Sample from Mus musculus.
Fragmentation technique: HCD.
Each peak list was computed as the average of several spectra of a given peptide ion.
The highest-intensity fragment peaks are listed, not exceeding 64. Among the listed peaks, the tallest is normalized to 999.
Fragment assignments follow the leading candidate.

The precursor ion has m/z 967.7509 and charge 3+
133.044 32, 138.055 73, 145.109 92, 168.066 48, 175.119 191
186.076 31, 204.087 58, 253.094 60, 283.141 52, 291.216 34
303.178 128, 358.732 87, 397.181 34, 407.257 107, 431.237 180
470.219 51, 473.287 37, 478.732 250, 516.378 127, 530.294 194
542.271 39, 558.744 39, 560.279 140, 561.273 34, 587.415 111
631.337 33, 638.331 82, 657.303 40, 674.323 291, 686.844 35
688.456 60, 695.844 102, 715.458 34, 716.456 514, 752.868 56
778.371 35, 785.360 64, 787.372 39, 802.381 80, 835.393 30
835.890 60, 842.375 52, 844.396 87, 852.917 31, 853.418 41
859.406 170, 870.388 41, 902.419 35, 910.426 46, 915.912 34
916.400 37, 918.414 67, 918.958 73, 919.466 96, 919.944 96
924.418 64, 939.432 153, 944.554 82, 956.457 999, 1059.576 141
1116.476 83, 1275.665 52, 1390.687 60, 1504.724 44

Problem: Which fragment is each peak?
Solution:
175.119	y1
303.178	y2
431.237	y3
560.279	y4
674.323	y5
802.381	y6
859.406	y7
956.457	y8
478.732	y8^2
1116.476	y9
558.744	y9^2
516.378	b2
587.415	b3
716.456	b4
358.732	b4^2
407.257	b5^2
944.554	b6
1059.576	b7
530.294	b7^2
1275.665	b9
638.331	b9^2
1390.687	b10
695.844	b10^2
1504.724	b11
752.868	b11^2
542.271	y4-H2O
657.303	y5-NH3
785.360	y6-NH3
842.375	y7-NH3
939.432	y8-NH3
470.219	y8-NH3^2
686.844	b10-H2O^2
787.372	b12-H3PO4^2
844.396	b13-H3PO4^2
924.418	b14-H3PO4^2
688.456	a4
283.141	internal PGQ
397.181	internal PGQN
473.287	internal K[iTRAQ4plex]AE
133.044	imm. C(cam)
145.109	tag ion
561.273	y4 M+1

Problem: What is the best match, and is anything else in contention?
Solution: [iTRAQ4plex]-VK[iTRAQ4plex]AEPMDTDDNS[Phospho]NC[Carbamidomethyl]PGQNEQQR
How sure: high